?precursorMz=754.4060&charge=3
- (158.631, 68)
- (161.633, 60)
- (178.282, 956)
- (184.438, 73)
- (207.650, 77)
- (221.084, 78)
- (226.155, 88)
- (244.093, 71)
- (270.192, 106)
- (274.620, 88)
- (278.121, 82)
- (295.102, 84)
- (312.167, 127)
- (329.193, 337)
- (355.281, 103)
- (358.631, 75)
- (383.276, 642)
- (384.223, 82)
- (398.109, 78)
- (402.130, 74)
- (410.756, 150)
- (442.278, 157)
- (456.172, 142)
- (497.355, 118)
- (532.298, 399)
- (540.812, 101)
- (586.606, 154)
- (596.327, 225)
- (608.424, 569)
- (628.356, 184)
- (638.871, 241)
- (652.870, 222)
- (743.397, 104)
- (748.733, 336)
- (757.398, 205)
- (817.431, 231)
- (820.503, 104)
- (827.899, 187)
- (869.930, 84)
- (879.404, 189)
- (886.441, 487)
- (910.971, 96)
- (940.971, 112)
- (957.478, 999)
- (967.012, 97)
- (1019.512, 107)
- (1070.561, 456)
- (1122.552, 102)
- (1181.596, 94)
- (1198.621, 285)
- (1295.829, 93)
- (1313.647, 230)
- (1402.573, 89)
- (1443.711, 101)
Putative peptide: RLLPKPDQDQLAEEWIGPR
Match confidence: very high, 99%
Modified residues: none
Chemical formula: C101H161N29O30
Calculated monoisotopic mass: 2260.1964 Da
Precursor mass error: -0.1 ppm
Protein match: Surfactin synthase subunit 3 (srfAC, Q08787)
Residues: 952-970
Organism: Bacillus subtilis
Precursor neutral mass: 2260.196 Da
Labelled peaks: {"957.48": "y8+", "383.28": "b3+", "608.42": "b5+", "886.44": "y7+", "1070.56": "y9+", "532.30": "b9++", "329.19": "y3+", "748.73": "precursor-NH3+++", "1198.62": "y10+", "817.43": "b14++", "1313.65": "y11+", "596.33": "b10++", "652.87": "b11++", "757.40": "y6+", "628.36": "y5+", "442.28": "y4+", "410.76": "b7++", "456.17": "internal PDQD", "312.17": "y3-NH3+", "270.19": "b2+", "820.50": "b7+", "355.28": "a3+", "967.01": "b16++", "1181.60": "y10-NH3+", "226.16": "internal PK", "244.09": "internal DQ"}

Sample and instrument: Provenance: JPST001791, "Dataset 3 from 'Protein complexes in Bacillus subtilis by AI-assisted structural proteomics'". The sample was sourced from Bacillus subtilis subsp. subtilis str. 168. The protease used was trypsin. Mass spectrometer: Orbitrap Fusion Lumos.